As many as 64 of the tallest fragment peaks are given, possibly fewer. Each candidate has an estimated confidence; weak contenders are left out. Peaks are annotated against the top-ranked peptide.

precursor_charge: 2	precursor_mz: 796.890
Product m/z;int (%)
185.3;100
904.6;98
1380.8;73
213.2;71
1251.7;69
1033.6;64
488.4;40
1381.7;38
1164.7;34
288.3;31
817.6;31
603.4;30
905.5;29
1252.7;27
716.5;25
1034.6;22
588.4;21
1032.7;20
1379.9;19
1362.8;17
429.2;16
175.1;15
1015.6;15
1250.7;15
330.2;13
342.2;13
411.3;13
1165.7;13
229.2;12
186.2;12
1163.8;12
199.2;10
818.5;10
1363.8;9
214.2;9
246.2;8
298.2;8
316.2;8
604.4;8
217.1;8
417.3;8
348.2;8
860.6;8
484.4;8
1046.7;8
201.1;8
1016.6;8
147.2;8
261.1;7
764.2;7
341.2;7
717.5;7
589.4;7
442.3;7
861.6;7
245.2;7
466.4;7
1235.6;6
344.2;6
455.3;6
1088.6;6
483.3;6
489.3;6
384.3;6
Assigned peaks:
175.1  y1
288.3  y2
417.3  y3
488.4  y4
603.4  y5
716.5  y6
817.6  y7
904.6  y8
1033.6  y9
1164.7  y10
1251.7  y11
1380.8  y12
213.2  b2
342.2  b3
429.2  b4
1015.6  y9-H2O
1362.8  y12-H2O
411.3  b4-H2O
860.6  b8-NH3
1088.6  b10-NH3
185.3  a2
489.3  y4 M+1
604.4  y5 M+1
717.5  y6 M+1
818.5  y7 M+1
905.5  y8 M+1
1034.6  y9 M+1
1165.7  y10 M+1
1252.7  y11 M+1
1363.8  y12-H2O M+1
1381.7  y12 M+1
Best match: IVESMQ(+0.98)STLDAEIR (high, 95%)
Chemical formula: C66H113N17O26S; Theoretical neutral mass: 1591.7763 Da; Cleavages seen: 12 of 13; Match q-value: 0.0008; Observed mass: 1591.765 Da

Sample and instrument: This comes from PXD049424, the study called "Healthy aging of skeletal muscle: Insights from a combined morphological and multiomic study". This sample is of Homo sapiens origin. Experimental condition: material: skeletal muscle biopsy; clinical group: healthy (no neuromuscular disorder); extract: whole tissue protein lysate, tryptic digest. Cleaved with trypsin. The instrument was Orbitrap Fusion Lumos, and the fragmentation method was HCD. Fragment tolerance: 0.5 m/z.